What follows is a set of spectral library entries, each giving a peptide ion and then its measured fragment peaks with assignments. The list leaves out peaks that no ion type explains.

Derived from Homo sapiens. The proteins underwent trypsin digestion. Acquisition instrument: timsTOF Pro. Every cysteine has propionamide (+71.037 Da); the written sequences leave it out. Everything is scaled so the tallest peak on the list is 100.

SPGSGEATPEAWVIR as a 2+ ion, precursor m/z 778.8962
515.211 / 6 <b6>
568.231 / 4 <b7-H2O>
586.241 / 2 <b7>
644.383 / 5 <y5>
669.282 / 15 <b8-H2O>
687.295 / 14 <b8>
735.372 / 12 <y14^2+>
773.427 / 2 <y6>
870.482 / 44 <y7>
953.515 / 3 <y8-H2O>
971.528 / 8 <y8>
1042.565 / 20 <y9>
1228.639 / 2 <y11>
1315.662 / 4 <y12>
1372.686 / 4 <y13>
1556.771 / 100 <prec>
Reliability: very high